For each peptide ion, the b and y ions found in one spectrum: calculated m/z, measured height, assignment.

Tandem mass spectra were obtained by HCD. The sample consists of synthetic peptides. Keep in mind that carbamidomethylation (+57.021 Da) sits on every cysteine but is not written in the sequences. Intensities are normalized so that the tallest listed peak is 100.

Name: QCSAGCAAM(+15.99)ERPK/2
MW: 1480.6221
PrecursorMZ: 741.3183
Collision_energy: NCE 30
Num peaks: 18
244.166 28 y(2)
289.096 59 b(2)
376.129 14 b(3)
400.267 45 y(3)
447.166 8 b(4)
504.187 27 b(5)
518.239 25 y(9)++
529.309 15 y(4)
597.274 34 y(11)++
668.266 29 b(12)++
676.345 29 y(5)
677.289 30 y(12)++
747.382 46 y(6)
818.419 50 y(7)
978.450 26 y(8)
1035.471 100 y(9)
1106.508 31 y(10)
1193.540 100 y(11)

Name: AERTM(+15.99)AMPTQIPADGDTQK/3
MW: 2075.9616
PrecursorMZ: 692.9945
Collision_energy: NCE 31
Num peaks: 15
147.113 9 y(1)
404.178 8 b(7)++
416.196 35 y(8)++
503.228 10 b(9)++
548.267 10 y(5)
567.258 10 b(10)++
663.294 6 y(6)
672.326 4 b(12)++
734.332 11 y(7)
807.349 48 b(7)
831.384 100 y(8)
944.468 9 y(9)
1005.449 5 b(9)
1133.508 21 b(10)
1246.592 7 b(11)

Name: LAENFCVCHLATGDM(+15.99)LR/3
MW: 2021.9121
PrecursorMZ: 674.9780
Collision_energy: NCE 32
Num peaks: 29
175.119 17 y(1)
185.128 100 b(2)
288.203 4 y(2)
314.171 13 b(3)
354.671 2 y(6)++
428.214 7 b(4)
435.238 23 y(3)
515.261 16 y(9)++
550.265 5 y(4)
566.239 3 b(9)++
575.282 5 b(5)
595.276 30 y(10)++
607.287 22 y(5)
644.810 23 y(11)++
708.334 42 y(6)
724.826 58 y(12)++
735.313 2 b(6)
779.372 76 y(7)
798.360 39 y(13)++
855.381 46 y(14)++
892.456 38 y(8)
919.903 53 y(15)++
924.908 8 b(16)++
955.421 45 y(16)++
1029.515 25 y(9)
1131.471 7 b(9)
1189.545 26 y(10)
1288.614 7 y(11)
1448.644 5 y(12)

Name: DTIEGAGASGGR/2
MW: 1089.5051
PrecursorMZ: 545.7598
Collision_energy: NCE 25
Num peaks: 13
175.119 15 y(1)
217.082 20 b(2)
289.162 7 y(3)
330.166 11 b(3)
376.194 11 y(4)
437.723 20 y(10)++
447.231 10 y(5)
459.209 17 b(4)
504.252 48 y(6)
575.290 16 y(7)
632.311 100 y(8)
761.354 87 y(9)
874.438 13 y(10)

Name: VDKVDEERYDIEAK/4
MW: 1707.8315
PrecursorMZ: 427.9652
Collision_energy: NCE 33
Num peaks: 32
147.113 58 y(1)
215.103 7 b(2)
218.150 100 y(2)
279.150 1 b(5)++
343.198 21 b(3)
347.193 11 y(3)
417.195 1 b(10)+++
423.198 1 y(10)+++
442.266 4 b(4)
447.738 6 y(7)++
460.277 16 y(4)
486.243 5 b(8)++
498.919 14 y(12)+++
512.259 22 y(8)++
537.262 19 y(13)+++
557.293 6 b(5)
567.775 7 b(9)++
575.304 4 y(5)
576.780 24 y(9)++
625.288 14 b(10)++
634.294 55 y(10)++
681.830 1 b(11)++
683.828 87 y(11)++
738.367 3 y(6)
746.352 1 b(12)++
747.875 2 y(12)++
805.389 1 y(13)++
894.468 1 y(7)
1134.543 1 b(9)
1152.553 1 y(9)
1249.570 2 b(10)
1267.580 2 y(10)

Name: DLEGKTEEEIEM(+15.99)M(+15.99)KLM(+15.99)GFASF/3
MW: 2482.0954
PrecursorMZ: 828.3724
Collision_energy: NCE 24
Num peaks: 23
166.086 61 y(1)
229.118 16 b(2)
253.118 100 y(2)
324.155 22 y(3)
358.161 6 b(3)
516.230 7 b(9)++
528.245 11 y(5)
637.293 8 b(11)++
644.325 5 b(6)
675.281 10 y(6)
710.811 6 b(12)++
902.410 12 b(8)
904.918 21 b(15)++
978.436 30 b(16)++
1006.947 28 b(17)++
1031.453 23 b(9)
1063.478 8 y(18)++
1063.495 8 y(9)
1080.481 25 b(18)++
1116.000 47 b(19)++
1144.537 18 b(10)
1159.516 25 b(20)++
1210.531 6 y(10)

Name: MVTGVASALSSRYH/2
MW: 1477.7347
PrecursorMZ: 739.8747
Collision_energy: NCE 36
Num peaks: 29
156.077 19 y(1)
231.116 39 b(2)
319.140 9 y(2)
332.164 11 b(3)
389.185 26 b(4)
417.217 1 y(7)++
460.733 3 y(8)++
475.241 4 y(3)
488.254 6 b(5)
496.251 4 y(9)++
545.786 1 y(10)++
559.291 2 b(6)
562.273 11 y(4)
574.296 1 y(11)++
624.820 2 y(12)++
649.305 37 y(5)
674.354 3 y(13)++
717.360 1 b(8)
762.389 36 y(6)
830.444 1 b(9)
833.426 31 y(7)
920.458 68 y(8)
991.496 100 y(9)
1090.564 12 y(10)
1147.585 26 y(11)
1160.609 3 b(12)
1248.633 34 y(12)
1323.673 1 b(13)
1347.702 2 y(13)

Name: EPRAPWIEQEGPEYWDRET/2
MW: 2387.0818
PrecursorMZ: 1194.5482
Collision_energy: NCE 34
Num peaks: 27
227.103 1 b(2)
383.204 4 b(3)
405.209 19 y(3)
454.241 3 b(4)
520.236 1 y(4)
706.315 3 y(5)
850.457 4 b(7)
869.379 6 y(6)
967.931 1 y(15)++
979.500 3 b(8)
1070.498 5 b(17)++
1081.500 4 y(17)++
1095.474 2 y(8)
1107.558 6 b(9)
1130.027 100 y(18)++
1135.019 6 b(18)++
1152.496 11 y(9)
1236.601 4 b(10)
1281.538 2 y(10)
1293.622 2 b(11)
1390.675 3 b(12)
1409.597 4 y(11)
1519.718 2 b(13)
1538.639 2 y(12)
1651.724 2 y(13)
1934.856 3 y(15)
1983.887 2 b(16)

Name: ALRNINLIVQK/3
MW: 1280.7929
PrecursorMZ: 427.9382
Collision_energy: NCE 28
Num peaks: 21
147.113 20 y(1)
185.128 5 b(2)
187.624 2 y(3)++
244.166 4 y(4)++
275.171 32 y(2)
284.682 3 b(5)++
300.708 2 y(5)++
341.703 18 b(6)++
374.240 100 y(3)
398.245 9 b(7)++
455.272 38 b(4)
487.324 62 y(4)
549.343 13 y(9)++
568.351 42 b(10)++
568.357 42 b(5)
600.408 38 y(5)
605.885 7 y(10)++
682.399 76 b(6)
714.451 15 y(6)
795.484 33 b(7)
908.568 3 b(8)

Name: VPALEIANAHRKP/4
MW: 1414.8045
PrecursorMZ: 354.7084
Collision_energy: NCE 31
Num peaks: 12
116.071 42 y(1)
197.128 89 b(2)
268.166 71 b(3)
304.685 26 y(5)++
361.706 27 y(6)++
381.250 55 b(4)
397.225 100 y(7)++
400.267 20 y(3)
453.767 35 y(8)++
537.326 37 y(4)
608.363 26 y(5)
722.406 29 y(6)

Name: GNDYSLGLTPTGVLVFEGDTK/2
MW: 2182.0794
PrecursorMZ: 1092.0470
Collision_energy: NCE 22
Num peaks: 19
147.113 5 y(1)
287.099 7 b(3)
450.162 7 b(4)
537.194 6 b(5)
549.251 10 y(5)
650.278 11 b(6)
696.320 22 y(6)
707.299 10 b(7)
795.388 7 y(7)
820.384 24 b(8)
823.954 6 y(16)++
908.472 13 y(8)
921.431 38 b(9)
1064.562 11 y(10)
1262.663 100 y(12)
1363.710 56 y(13)
1476.794 6 y(14)
1533.816 26 y(15)
1646.900 10 y(16)